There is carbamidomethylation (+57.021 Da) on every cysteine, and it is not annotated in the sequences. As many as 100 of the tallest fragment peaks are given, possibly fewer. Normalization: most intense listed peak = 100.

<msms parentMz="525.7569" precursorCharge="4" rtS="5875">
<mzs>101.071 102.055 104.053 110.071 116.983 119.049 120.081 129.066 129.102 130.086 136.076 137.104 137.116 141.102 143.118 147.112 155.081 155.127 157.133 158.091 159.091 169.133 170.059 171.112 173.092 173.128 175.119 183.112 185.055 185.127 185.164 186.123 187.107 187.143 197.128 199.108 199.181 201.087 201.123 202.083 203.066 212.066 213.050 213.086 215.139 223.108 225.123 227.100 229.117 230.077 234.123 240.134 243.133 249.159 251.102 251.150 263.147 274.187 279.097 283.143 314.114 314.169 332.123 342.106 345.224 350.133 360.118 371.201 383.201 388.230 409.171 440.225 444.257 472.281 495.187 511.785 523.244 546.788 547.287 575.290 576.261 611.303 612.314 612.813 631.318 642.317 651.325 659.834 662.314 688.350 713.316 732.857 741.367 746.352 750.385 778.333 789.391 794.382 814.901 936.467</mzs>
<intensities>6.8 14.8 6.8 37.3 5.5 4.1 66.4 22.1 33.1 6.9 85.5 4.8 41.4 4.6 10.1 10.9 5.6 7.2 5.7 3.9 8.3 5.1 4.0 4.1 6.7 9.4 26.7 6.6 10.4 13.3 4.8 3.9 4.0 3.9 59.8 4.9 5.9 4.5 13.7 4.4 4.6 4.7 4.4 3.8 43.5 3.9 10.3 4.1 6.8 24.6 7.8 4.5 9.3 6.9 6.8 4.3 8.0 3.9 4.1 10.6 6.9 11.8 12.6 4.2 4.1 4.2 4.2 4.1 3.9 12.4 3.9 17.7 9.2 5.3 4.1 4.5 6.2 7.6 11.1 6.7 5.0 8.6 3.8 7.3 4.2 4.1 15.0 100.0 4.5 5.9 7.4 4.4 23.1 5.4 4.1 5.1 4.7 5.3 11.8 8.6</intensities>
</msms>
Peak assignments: 175.119 (y1 +R), 274.187 (y2 +V), 388.230 (y3 +N), 263.147 (y4++ +H), 688.350 (y5 +Y), 789.391 (y6 +T), 936.467 (y7 +F), 546.788 (y8++ +R), 611.303 (y9++ +E), 659.834 (y10++ +P), 440.225 (y10+++), 741.367 (y11++ +Y), 814.901 (y12++ +F), 243.133 (b2 +EI), 158.091 (y1-NH3), 371.201 (y3-NH3), 651.325 (y10-NH3++), 732.857 (y11-NH3++), 225.123 (b2-H2O), 102.055 (a1), 215.139 (a2), 199.108 (int(PE-CO)), 201.123 (int(ID-CO)), 202.083 (int(DN-CO)), 227.100 (int(PE)), 229.117 (int(ID)), 230.077 (int(DN)), 383.201 (int(PER)), 631.318 (int(PERFT)), 794.382 (int(PERFTY)), 110.071 (immonium H), 120.081 (immonium F), 136.076 (immonium Y)
Putative IDs:
- EIDNFYPERFTYHNVR	99%
Chemical formula: C96H134N26O28 | Precursor mass error: +5.9 ppm | Backbone bonds with an ion: 13 of 15 | Source protein: Protein phosphatase Slingshot homolog 3 (SSH3, Q8TE77) | Residues: 364-379 | Order not shown by the fragments: E1-I2, D3-N4

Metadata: The sample was obtained from Homo sapiens. Conditions of this sample: material: breast tumour tissue (FFPE) spiked with super-SILAC mix. The peptides come from proteins digested with trypsin. Frag. method: HCD.